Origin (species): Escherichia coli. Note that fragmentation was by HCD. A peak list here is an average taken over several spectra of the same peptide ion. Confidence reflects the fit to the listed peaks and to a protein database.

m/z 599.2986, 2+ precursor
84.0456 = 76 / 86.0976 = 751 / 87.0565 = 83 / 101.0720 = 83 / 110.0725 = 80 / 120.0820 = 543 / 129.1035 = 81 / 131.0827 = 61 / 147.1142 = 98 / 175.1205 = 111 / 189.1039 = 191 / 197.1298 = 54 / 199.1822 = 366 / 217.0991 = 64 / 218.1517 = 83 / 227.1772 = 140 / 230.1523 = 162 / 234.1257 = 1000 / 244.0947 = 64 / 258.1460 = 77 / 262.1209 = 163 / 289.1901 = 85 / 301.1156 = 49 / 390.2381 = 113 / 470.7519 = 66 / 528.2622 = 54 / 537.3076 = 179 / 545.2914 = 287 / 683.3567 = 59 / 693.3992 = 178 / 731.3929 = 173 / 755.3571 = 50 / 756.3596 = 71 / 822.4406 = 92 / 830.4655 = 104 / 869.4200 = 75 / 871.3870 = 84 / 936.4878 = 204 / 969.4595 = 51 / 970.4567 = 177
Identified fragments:
m/z 84.0456: imm E-H2O
m/z 87.0565: a1
m/z 120.0820: imm F
m/z 129.1035: y1-H2O
m/z 147.1142: y1
m/z 218.1517: y2
m/z 234.1257: a2
m/z 244.0947: internal-NE
m/z 262.1209: b2
m/z 289.1901: y3
m/z 301.1156: internal-NEG
m/z 390.2381: y4
m/z 537.3076: y5
m/z 693.3992: y7
m/z 822.4406: y8
m/z 936.4878: y9
Shortlist:
* (cam)-GFNEGVFTAAK (very strong)
Order taken from the database: G1-F2, G5-V6